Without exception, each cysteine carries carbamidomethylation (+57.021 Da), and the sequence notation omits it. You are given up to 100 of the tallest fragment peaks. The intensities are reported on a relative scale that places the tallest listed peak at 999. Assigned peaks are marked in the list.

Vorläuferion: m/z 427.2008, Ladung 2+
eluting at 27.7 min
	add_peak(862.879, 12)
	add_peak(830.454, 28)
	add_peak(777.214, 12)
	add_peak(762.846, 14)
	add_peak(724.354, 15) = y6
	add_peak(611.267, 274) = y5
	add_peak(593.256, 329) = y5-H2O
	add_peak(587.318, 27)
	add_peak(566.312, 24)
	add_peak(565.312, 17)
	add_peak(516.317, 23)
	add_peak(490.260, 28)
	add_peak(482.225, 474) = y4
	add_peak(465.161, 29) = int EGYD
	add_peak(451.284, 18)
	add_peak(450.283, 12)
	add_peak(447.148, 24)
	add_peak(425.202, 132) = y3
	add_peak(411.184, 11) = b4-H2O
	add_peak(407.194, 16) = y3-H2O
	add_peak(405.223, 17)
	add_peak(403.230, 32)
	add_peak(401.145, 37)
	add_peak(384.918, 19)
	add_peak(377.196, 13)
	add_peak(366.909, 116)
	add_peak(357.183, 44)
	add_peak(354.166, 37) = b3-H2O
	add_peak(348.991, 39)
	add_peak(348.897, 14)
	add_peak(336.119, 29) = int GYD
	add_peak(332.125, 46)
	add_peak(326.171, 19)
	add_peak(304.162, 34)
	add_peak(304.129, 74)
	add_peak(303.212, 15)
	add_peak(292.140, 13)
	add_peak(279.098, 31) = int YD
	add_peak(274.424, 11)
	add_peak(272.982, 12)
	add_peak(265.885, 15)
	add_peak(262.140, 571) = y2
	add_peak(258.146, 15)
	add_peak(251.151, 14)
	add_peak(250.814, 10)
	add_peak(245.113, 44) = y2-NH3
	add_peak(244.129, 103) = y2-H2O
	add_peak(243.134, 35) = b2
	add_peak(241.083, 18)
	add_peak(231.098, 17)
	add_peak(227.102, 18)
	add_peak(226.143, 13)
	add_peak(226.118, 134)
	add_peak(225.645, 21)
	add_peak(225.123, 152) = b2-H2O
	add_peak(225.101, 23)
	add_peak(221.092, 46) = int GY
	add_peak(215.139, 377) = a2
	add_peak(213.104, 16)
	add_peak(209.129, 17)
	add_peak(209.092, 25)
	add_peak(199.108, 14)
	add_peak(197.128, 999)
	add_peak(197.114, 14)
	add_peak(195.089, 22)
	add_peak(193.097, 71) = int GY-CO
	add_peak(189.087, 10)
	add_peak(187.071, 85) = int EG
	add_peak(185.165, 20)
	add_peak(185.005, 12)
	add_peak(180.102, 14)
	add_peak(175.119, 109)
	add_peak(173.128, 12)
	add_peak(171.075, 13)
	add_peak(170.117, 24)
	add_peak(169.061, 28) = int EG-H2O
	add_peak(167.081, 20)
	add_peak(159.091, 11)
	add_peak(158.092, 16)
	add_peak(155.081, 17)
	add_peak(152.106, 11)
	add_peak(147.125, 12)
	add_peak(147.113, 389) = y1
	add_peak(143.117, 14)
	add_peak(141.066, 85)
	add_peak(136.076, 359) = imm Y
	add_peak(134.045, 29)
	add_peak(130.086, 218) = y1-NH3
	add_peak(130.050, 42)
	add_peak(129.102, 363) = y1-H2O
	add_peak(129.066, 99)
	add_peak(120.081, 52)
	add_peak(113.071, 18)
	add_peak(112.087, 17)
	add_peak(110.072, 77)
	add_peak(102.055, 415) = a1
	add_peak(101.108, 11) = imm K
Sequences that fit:
- ELEGYDK (prob. 99%)
PTMs: none; Theoretical neutral mass: 852.3865 Da; Explained intensity: 61%; Cleavages seen: 6 of 6; Precursor neutral mass: 852.387 Da

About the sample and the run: Organism: Homo sapiens. Conditions of this sample: strain: VCaP; material: prostate cancer cell line. Digest: trypsin. Setup: Q Exactive Plus, HCD.